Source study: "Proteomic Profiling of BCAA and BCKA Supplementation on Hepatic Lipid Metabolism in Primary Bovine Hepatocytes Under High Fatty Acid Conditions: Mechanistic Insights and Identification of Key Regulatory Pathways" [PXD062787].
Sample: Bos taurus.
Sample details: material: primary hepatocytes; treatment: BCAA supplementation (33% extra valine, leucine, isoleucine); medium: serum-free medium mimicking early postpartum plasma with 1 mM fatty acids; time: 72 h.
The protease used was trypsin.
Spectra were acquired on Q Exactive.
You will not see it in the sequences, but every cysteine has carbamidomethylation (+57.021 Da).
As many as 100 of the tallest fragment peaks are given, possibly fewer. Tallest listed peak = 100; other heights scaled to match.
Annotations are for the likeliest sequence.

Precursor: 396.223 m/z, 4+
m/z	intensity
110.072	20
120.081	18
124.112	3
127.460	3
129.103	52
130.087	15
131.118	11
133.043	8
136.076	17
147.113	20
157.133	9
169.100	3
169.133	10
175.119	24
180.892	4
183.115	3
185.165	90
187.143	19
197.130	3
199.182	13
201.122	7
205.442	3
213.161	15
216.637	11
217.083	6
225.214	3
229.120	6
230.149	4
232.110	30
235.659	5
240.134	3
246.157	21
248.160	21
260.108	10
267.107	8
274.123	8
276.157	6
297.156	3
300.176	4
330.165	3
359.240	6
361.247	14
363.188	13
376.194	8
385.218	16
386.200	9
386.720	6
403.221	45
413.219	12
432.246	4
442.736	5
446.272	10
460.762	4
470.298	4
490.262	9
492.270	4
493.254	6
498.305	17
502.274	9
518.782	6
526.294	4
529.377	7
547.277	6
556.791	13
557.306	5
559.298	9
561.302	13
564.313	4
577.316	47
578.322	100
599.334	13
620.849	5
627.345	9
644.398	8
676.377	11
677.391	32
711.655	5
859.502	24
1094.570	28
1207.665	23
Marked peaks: 175.119 -> y1 +R; 216.637 -> y3^2 +TR; 386.200 -> y6^2 +SHD; 442.736 -> y7^2 +I; 492.270 -> y8^2 +V; 556.791 -> y9^2 +E; 620.849 -> y10^2 +K; 490.262 -> y12^3 +ID; 470.298 -> b4; 599.334 -> b5 +E; 300.176 -> b5^2; 1094.570 -> y9-H2O; 199.182 -> a2; 110.072 -> immonium H
Proposed sequence: LIDKEVISHDTRR
Estimated confidence: 90%
PTMs: none; Formula: C67H116N22O22; Calculated monoisotopic mass: 1580.8635 Da; Explained intensity: 15%; Bond coverage: 8 of 12; From protein: NADH-cytochrome b5 reductase 3 (CYB5R3, P07514); Location: 47-59; Protein's organism: Bos taurus; Stretches of unproven order: I2-D3, S8-D10, T11-R12